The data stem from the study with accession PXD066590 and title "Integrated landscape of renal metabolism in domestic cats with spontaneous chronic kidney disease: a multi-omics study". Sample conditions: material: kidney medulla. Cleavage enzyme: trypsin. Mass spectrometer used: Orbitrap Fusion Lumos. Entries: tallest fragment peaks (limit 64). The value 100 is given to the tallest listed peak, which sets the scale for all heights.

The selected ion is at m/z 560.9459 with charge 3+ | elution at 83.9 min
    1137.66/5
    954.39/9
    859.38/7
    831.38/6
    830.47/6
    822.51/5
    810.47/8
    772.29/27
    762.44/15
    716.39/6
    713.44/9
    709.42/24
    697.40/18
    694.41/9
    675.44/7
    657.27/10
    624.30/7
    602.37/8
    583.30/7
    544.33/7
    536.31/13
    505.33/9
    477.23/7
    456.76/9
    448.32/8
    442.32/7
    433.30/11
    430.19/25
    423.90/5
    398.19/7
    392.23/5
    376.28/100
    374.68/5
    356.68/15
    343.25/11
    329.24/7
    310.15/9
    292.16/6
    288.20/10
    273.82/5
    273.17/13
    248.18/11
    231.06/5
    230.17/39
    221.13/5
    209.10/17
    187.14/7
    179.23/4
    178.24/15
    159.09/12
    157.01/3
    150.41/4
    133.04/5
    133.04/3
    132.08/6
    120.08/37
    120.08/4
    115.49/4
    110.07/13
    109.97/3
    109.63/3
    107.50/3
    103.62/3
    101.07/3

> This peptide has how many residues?
12 amino acid residues.

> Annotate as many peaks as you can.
[(110.07, "imm. H"), (120.08, "imm. F"), (159.09, "imm. W"), (209.10, "b2"), (230.17, "intact tag"), (231.06, "int. DD"), (273.17, "y2-NH3^2+"), (310.15, "b3"), (376.28, "y1"), (657.27, "b6"), (709.42, "y3"), (772.29, "b7"), (810.47, "y4"), (954.39, "b9-H2O")]

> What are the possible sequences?
AHTMTDDVTFWK[TMT6plex] - confident

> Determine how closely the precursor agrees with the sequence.
Calc. m/z 560.9466, error -1.3 ppm.

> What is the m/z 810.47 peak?
The signal at m/z 810.47 corresponds to y4, namely the last 4 residues (TFWK), charge 1+.